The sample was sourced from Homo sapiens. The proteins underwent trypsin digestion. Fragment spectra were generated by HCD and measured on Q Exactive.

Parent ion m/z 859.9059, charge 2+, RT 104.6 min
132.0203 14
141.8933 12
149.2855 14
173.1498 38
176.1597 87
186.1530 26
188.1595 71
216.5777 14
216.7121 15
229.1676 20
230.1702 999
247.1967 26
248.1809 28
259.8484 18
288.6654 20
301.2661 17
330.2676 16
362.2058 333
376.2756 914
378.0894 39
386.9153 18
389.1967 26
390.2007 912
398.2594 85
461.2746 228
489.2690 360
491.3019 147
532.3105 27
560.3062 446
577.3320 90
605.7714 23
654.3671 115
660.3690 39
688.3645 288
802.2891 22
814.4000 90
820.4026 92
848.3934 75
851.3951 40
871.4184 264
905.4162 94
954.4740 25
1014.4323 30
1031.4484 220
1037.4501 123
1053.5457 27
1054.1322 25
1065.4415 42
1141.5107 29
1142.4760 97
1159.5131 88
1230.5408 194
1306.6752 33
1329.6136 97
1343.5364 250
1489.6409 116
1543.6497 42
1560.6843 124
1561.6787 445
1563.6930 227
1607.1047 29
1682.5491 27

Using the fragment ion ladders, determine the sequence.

Precursor m/z 859.9059 at 2+ works out to 1717.797 Da neutral mass.

y series from the C-terminal end, starting value H2O + H+ (19.018):
y1 376.2756: +357.2578 = K(+229.16)
y2 491.3019: +115.0263 = D
y3 654.3671: +163.0652 = Y
y4 814.4000: +160.0329 = C(+57.02)
y5 871.4184: +57.0184 = G
y6 1031.4484: +160.0300 = C(+57.02)
y7 1159.5131: +128.0647 = Q
y8 1230.5408: +71.0277 = A
y9 1329.6136: +99.0728 = V
MH+ exceeds the last y ion by 389.19, corresponding to C(+57.02) with the terminal +229.16

The b ladder begins at 1.007 (a proton) and is read from the N-terminus:
b1 390.2007: +389.1934 = C(+57.02) with the terminal +229.16
b2 489.2690: +99.0683 = V
b3 560.3062: +71.0372 = A
b4 688.3645: +128.0583 = Q
b5 848.3934: +160.0289 = C(+57.02)
b6 905.4162: +57.0228 = G
b7 1065.4415: +160.0253 = C(+57.02)
b9 1343.5364: +278.0949 = a gap that may be D + Y, or F + M, or M + M(+15.99) (this step gives no order)
End of the b ladder to MH+ - H2O: 357.26 = K(+229.16)

So the match is (tmt)-C(cam)VAQC(cam)GC(cam)YDK(tmt), and its mass works out to 1717.799 Da.

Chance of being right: 0.99
Peaks accounted for:
- cleaved tag, 230.1702
- a1+, 362.2058
- y1+, 376.2756
- int C(cam)GC(cam), 378.0894
- b1+, 390.2007
- a2+, 461.2746
- b2+, 489.2690
- y2+, 491.3019
- a3+, 532.3105
- b3+, 560.3062
- y3+, 654.3671
- a4+, 660.3690
- b4+, 688.3645
- y4+, 814.4000
- a5+, 820.4026
- b5+, 848.3934
- parent-NH3++, 851.3951
- y5+, 871.4184
- b6+, 905.4162
- y6+, 1031.4484
- a7+, 1037.4501
- b7+, 1065.4415
- y7-NH3+, 1142.4760
- y7+, 1159.5131
- y8+, 1230.5408
- y9+, 1329.6136
- b9+, 1343.5364